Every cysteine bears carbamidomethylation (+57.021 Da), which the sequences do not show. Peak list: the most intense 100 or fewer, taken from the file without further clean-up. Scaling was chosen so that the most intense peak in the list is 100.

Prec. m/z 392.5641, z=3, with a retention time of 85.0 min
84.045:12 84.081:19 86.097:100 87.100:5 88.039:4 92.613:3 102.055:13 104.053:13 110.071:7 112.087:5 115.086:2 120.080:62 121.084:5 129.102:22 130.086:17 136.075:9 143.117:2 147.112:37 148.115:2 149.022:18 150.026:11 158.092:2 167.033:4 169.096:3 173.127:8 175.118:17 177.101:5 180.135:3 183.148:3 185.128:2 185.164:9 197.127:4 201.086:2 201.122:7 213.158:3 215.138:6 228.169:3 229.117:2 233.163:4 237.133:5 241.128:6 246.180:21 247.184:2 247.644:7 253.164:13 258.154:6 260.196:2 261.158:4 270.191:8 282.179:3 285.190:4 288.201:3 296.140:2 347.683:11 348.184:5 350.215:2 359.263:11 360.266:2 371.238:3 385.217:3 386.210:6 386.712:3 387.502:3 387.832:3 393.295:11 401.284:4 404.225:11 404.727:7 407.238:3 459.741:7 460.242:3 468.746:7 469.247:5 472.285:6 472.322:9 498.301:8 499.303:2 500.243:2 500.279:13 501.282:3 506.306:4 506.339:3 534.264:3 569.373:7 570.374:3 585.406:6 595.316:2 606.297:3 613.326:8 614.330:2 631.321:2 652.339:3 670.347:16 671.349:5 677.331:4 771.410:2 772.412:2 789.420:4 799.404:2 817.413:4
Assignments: 147.11 is y1+, 246.18 is y2+, 359.26 is y3+, 180.14 is y3++, 282.18 is y5++, 270.19 is b2+, 498.30 is b4+, 613.33 is b5+, 670.35 is b6+, 817.41 is b7+, 129.10 is y1-H2O+, 130.09 is y1-NH3+, 228.17 is y2-H2O+, 253.16 is b2-NH3+, 595.32 is b5-H2O+, 652.34 is b6-H2O+, 799.40 is b7-H2O+, 789.42 is a7+, 185.16 is internal-IV-CO, 201.12 is internal-LD-CO, 213.16 is internal-IV, 229.12 is internal-LD, 233.16 is internal-FI-CO, 261.16 is internal-FI, 385.22 is internal-RLD, 500.24 is internal-RLDD, 84.08 is imm. K-NH3, 86.10 is imm. L/I, 88.04 is imm. D, 112.09 is imm. R-NH3, 120.08 is imm. F, 87.10 is imm. L/I isotope, 121.08 is imm. F isotope, 148.12 is y1+ isotope, 247.18 is y2+ isotope, 360.27 is y3+ isotope, 499.30 is b4+ isotope, 614.33 is b5+ isotope, 671.35 is b6+ isotope
Proposed peptide: LRLDDGFIVK 99%
Calculated mass: 1174.6710 Da | Precursor mass error: -0.5 ppm | Intensity explained: 56% | Protein match: Rho guanine nucleotide exchange factor (GEF) 1 (arhgef1, A0A671WCT3) | Protein positions: 630-639 | Species: Sparus aurata | Measured neutral mass: 1174.670 Da | Stretches of unproven order: L1-R2, L3-D4

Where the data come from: Species sampled: Sparus aurata. Conditions of this sample: material: skin mucus; treatment: hypoxia. Digested with trypsin. Note that the instrument was Q Exactive.